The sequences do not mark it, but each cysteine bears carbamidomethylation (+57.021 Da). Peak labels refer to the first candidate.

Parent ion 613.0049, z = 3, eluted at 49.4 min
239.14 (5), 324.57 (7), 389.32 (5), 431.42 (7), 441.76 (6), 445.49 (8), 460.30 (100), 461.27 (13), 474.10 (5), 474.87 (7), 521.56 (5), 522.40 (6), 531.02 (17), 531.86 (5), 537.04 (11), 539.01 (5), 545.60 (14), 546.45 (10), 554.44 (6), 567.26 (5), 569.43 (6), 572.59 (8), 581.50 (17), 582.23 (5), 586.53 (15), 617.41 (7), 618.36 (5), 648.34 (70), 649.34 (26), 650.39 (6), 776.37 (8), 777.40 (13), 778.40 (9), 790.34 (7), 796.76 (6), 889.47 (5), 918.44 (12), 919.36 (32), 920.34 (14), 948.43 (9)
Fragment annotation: y8++ (431.42), y9++ (474.87), b9-H2O++ (537.04), b9++ (545.60), b10-H2O++ (586.53), y6 (648.34), y6 13C (649.34), b6 (776.37), y14-H2O++ (777.40), b7 (889.47), y9 (948.43)
Best match: KHFYTVISNVPVASFK
Probability: 90%
Could also be: none
Mods: none | Precursor error: -0.3 ppm | Explained intensity: 35% | Bonds covered: 5 of 15 | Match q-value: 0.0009 | Protein: 60S ribosomal subunit protein L31 (TCDM_14322, V5C333) | Observed mass: 1835.993 Da | Order taken from the database: K1-V6, P11-K16

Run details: organism=Trypanosoma cruzi Dm28c. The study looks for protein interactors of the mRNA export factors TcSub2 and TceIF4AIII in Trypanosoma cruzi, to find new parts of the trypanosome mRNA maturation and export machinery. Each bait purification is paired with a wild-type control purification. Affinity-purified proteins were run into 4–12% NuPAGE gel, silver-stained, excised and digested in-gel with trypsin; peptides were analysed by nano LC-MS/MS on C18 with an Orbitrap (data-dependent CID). Conditions of this sample: strain: Dm28c; treatment: pull-down bait TcSub2. Proteolysis was carried out with trypsin. Spectra from LTQ Orbitrap XL ETD. The fragment scans are low resolution (about ±0.5 m/z).